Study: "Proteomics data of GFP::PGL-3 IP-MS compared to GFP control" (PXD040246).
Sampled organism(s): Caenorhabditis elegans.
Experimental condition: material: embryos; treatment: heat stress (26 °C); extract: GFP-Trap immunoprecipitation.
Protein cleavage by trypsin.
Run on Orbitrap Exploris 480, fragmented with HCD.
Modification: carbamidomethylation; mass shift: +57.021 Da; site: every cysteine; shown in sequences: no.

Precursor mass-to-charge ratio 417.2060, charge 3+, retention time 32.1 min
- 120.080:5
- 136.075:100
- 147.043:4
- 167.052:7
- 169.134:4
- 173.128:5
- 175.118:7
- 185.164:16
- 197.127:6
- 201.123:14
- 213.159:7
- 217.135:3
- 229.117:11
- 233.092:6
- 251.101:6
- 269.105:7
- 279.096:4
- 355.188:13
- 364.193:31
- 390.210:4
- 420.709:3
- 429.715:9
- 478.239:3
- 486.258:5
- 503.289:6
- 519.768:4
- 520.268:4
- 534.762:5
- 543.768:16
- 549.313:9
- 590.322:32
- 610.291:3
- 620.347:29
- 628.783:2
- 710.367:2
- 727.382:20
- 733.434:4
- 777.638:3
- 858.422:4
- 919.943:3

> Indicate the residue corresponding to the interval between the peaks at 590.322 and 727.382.
The difference is 137.060, which corresponds to histidine (H), residue mass 137.059.

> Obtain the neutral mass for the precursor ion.
1248.596 Da. Working: subtract the proton mass 1.00728 from the m/z, then multiply by 3.

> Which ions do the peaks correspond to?
175.118: y1
390.210: y3
503.289: y4
590.322: y5
727.382: y6
364.193: y6++
858.422: y7
429.715: y7++
486.258: y8++
543.768: y9++
279.096: b2
355.188: y6-H2O++
420.709: y7-H2O++
534.762: y9-H2O++
251.101: a2
173.128: int SI-CO
201.123: int SI
229.117: int DL
269.105: int MH
136.075: Imm-Y

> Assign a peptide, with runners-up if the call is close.
YDLMHSINTR
Est. probability: 99%

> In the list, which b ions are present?
b2.

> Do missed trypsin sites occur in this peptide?
No.

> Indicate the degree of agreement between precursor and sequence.
We calculate m/z 417.2046, so the error is +3.2 ppm.